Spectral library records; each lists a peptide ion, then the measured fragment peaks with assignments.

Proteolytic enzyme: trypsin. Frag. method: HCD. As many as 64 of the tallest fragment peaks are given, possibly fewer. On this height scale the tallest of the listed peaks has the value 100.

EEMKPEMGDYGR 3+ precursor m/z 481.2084
102.055	25	a1
104.053	77	imm(M)
110.071	18	?
115.087	4	?
116.071	3	?
120.081	4	?
127.050	5	?
129.066	5	?
129.102	100	?
130.086	5	?
136.076	27	imm(Y)
145.061	4	?
147.113	4	?
158.093	6	y1-NH3
167.082	6	?
173.092	4	?
175.119	19	y1
183.113	4	?
195.076	11	?
195.113	3	?
199.108	18	int PE-CO
201.124	3	?
213.087	10	?
215.113	8	y2-NH3
218.150	3	?
226.155	5	int KP
227.103	25	int PE
227.276	10	?
231.098	12	a2
232.141	22	y2
241.082	9	b2-H2O
251.102	3	b4-NH3++
259.092	3	b2
260.143	13	int MK
304.096	3	int MGD
310.176	3	?
327.204	3	?
355.198	6	int KPE
358.143	5	int PEM
378.177	9	y3-NH3
386.240	11	?
395.204	89	y3
453.693	3	y8-H2O++
462.698	11	y8++
500.219	5	b4-H2O
510.231	18	y4
517.740	4	y9-H2O++
518.232	3	b4
523.300	5	?
526.746	7	y9++
530.192	4	int PEMGD
548.282	3	?
549.241	3	y5-H2O
567.253	73	y5
576.279	5	?
597.270	7	b5-H2O
611.251	3	?
698.292	30	y6
708.300	5	?
726.314	31	b6-H2O
761.381	4	?
809.323	7	y7-H2O
827.336	10	y7
924.389	39	y8
Match confidence: secure

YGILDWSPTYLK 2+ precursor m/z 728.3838
110.071	7	?
120.081	9	?
127.491	6	?
129.102	12	y1-H2O
136.076	74	imm(Y)
143.118	17	int GI-CO
147.113	20	y1
159.092	10	imm(W)
171.113	17	int GI
187.145	7	?
193.097	9	a2
199.181	12	?
221.092	74	b2
227.270	44	?
227.285	15	?
234.654	6	?
260.197	11	y2
267.630	7	?
289.156	9	?
315.405	8	?
329.291	7	?
334.176	55	b3
344.159	9	int PTY-H2O
362.171	22	int PTY
423.259	21	y3
431.193	11	?
447.261	13	b4
449.203	18	int SPTY
463.482	7	?
470.227	6	?
475.256	10	int PTYL
562.286	12	b5
621.361	100	y5
646.565	7	?
649.937	7	?
708.393	46	y6
764.577	7	?
827.358	6	?
894.472	60	y7
1009.500	88	y8
1072.839	8	?
1122.579	67	y9
1292.692	8	y11
1362.042	7	?
Match confidence: secure

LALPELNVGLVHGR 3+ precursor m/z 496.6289
101.071	7	?
110.071	40	imm(H)
115.050	8	?
120.081	62	?
129.102	7	?
130.065	15	?
156.077	53	?
157.061	8	?
157.134	62	a2
159.092	45	?
166.087	9	?
171.113	25	int GL
175.119	27	y1
183.149	24	int LP-CO
185.056	7	?
185.104	11	y3++
185.129	84	b2
199.108	53	int PE-CO
202.082	35	?
211.144	14	int LP
227.103	70	int PE
227.276	19	?
228.134	11	int LN
232.141	20	y2
233.165	7	?
234.638	7	y4++
267.109	12	?
269.161	12	?
300.156	8	?
304.161	8	?
312.191	11	?
315.167	12	?
340.186	24	int LPE
352.173	7	y3-NH3
369.199	31	y3
393.152	8	?
397.559	29	y11+++
413.240	10	?
446.269	13	?
451.230	11	?
453.282	7	?
454.230	26	int PELN
468.268	26	y4
478.244	9	?
482.789	8	y9++
506.236	10	?
526.321	7	?
547.308	8	y10++
553.299	10	int PELNV
565.273	19	?
568.312	12	?
581.352	12	y5
595.836	26	y11++
621.349	9	y6-NH3
638.374	100	y6
681.394	21	?
737.442	35	y7
751.354	7	?
752.356	10	?
794.478	13	?
851.485	50	y8
896.408	7	?
964.569	45	y9
1093.615	19	y10
Match confidence: secure

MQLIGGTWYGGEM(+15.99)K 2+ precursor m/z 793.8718
101.071	7	imm(Q)
102.055	2	imm(E)
104.053	35	imm(M)
110.071	12	?
120.081	6	?
129.066	2	?
129.102	5	y1-H2O
130.086	2	y1-NH3
136.062	3	?
136.076	8	imm(Y)
143.118	2	int IG-CO
147.113	4	y1
149.074	23	?
155.082	2	?
159.092	2	imm(W)
171.113	2	int IG
175.119	4	?
193.097	2	?
199.181	8	int LI-CO
201.123	2	?
214.155	3	int QL-CO
227.176	2	int LI
227.282	3	?
230.150	2	y2-CH4SO
232.112	3	a2
242.150	4	int QL
243.080	13	b2-NH3
260.106	100	b2
294.148	5	y2
328.170	2	?
355.209	3	?
356.164	4	b3-NH3
373.191	39	b3
381.225	3	?
391.129	2	int GGEM(+15.99)
416.214	3	y4-CH4SO
458.280	2	?
473.236	12	y5-CH4SO
480.213	6	y4
537.234	18	y5
576.241	2	?
581.305	13	?
636.300	10	y6-CH4SO
647.278	3	?
700.298	12	y6
776.375	4	?
790.315	3	?
822.377	5	y7-CH4SO
886.375	5	y7
923.427	3	y8-CH4SO
980.450	7	y9-CH4SO
987.426	4	y8
1000.571	2	?
1019.460	4	?
1037.469	37	y10-CH4SO
1044.447	7	y9
1083.457	3	y10-H2O
1101.467	32	y10
1127.530	3	?
1132.538	2	?
1150.554	16	y11-CH4SO
1214.552	14	y11
1263.637	14	y12-CH4SO
1327.635	10	y12
Match confidence: secure